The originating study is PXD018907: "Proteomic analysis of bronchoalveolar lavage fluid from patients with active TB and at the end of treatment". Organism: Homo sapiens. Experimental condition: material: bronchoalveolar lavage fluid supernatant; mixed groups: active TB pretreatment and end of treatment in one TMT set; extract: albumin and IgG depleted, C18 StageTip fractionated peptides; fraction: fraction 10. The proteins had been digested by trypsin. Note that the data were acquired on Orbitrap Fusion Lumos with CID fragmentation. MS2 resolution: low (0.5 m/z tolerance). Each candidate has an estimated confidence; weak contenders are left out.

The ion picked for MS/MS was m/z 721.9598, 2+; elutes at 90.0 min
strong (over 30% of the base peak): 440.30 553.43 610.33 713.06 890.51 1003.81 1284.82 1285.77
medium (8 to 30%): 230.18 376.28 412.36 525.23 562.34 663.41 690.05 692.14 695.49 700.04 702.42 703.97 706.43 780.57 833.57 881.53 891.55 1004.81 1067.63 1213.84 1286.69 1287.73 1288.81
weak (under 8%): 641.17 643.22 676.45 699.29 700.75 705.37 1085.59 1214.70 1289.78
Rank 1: [TMT6plex]-PLIGLGTWK[TMT6plex] (0.99)
Modifications: a TMT 6/10/11-plex tag on the N-terminus and a TMT 6/10/11-plex tag on K9; Theoretical neutral mass: 1441.9063 Da; Precursor error: -0.8 ppm; Intensity explained: 64%; Neutral mass: 1441.905 Da; Cleavage: one end was not made by the enzyme; Stretches of unproven order: P1-L2, L5-G6
Fragment annotation: y1 (376.28) | y2 (562.34) | y3 (663.41) | y5 (833.57) | y6 (890.51) | y7 (1003.81) | b2 (440.30) | b3 (553.43) | b4 (610.33) | b6 (780.57) | b7 (881.53) | b8 (1067.63) | y4-H2O (702.42) | b5-H2O (705.37) | a2 (412.36) | a5 (695.49) | prec-H2O++ (713.06) | y6 iso1 (891.55) | y7 iso1 (1004.81)